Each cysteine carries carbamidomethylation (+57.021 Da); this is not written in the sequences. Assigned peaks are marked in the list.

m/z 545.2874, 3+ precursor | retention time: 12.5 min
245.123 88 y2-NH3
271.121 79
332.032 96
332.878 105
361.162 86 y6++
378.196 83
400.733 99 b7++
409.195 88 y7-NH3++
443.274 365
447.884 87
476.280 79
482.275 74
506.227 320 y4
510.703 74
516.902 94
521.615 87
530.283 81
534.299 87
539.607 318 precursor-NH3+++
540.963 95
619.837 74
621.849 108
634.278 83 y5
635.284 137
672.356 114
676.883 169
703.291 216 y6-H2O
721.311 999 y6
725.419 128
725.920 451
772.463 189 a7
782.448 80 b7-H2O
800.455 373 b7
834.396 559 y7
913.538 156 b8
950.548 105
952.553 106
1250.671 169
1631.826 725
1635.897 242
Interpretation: KLEKDSVISQDESR [strong, 90%]
Calculated monoisotopic mass: 1632.8319 Da | Precursor mass error: +5.2 ppm | Matched intensity: 48% | Cleavages seen: 4 of 13 | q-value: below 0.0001 | From protein: Ribosome-recycling factor (frr, Q57CY0) | Protein positions: 142-155 | Protein's organism: Brucella abortus | Observed mass: 1632.840 Da | Order taken from the database: K1-V7, D11-R14

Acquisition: Sample organism: Brucella abortus. Recorded for this sample: material: cell lysate; extract: Strep-tag affinity pull-down of MpcA (MagStrep XT beads). Proteins were proteolysed with trypsin. For these measurements the instrument was timsTOF Pro.